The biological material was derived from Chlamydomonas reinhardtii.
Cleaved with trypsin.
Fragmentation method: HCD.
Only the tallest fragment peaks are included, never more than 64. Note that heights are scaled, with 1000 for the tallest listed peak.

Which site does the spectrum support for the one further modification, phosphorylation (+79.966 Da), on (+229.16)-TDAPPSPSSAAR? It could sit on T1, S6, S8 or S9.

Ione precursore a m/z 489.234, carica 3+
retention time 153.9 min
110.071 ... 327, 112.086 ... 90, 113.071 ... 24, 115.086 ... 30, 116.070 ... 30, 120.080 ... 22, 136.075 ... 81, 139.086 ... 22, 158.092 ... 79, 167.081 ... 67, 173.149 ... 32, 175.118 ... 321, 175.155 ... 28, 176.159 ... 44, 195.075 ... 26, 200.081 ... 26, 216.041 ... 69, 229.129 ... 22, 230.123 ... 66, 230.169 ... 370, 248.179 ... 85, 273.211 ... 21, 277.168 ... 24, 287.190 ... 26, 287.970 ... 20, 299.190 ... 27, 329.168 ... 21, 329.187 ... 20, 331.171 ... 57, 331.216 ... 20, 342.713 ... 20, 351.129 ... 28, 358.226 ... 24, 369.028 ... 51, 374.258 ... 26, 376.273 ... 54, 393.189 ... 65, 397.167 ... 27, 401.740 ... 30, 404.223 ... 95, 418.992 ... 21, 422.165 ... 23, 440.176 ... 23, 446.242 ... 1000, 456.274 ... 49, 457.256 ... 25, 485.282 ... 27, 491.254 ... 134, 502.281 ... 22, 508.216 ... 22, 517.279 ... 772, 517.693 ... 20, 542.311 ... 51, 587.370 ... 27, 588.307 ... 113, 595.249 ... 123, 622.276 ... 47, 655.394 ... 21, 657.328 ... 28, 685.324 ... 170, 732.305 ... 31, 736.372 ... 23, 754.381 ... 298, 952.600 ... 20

The observation of y5+ at 491.254 and y6+ at 588.307 is consistent with S6 and inconsistent with S8. Placement on S6 fits y4+ at 404.223, y5+ at 491.254 and y6+ at 588.307; placement on S9 does not. S6 accounts for b1+ at 331.216, b2+ at 446.242 and b3+ at 517.279, which T1 cannot do. Site = S6; peptide = (+229.16)-TDAPPS(+79.97)PSSAAR.

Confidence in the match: 99%
Annotated peaks:
112.086 → Imm-R-NH3
158.092 → y1-NH3+
175.118 → y1+
229.129 → y2-NH3+
230.169 → cleaved tag
329.168 → y7-H3PO4++
331.216 → b1+
404.223 → y4+
446.242 → b2+
491.254 → y5+
517.279 → b3+
588.307 → y6+
657.328 → y7-H3PO4+
754.381 → y8-H3PO4+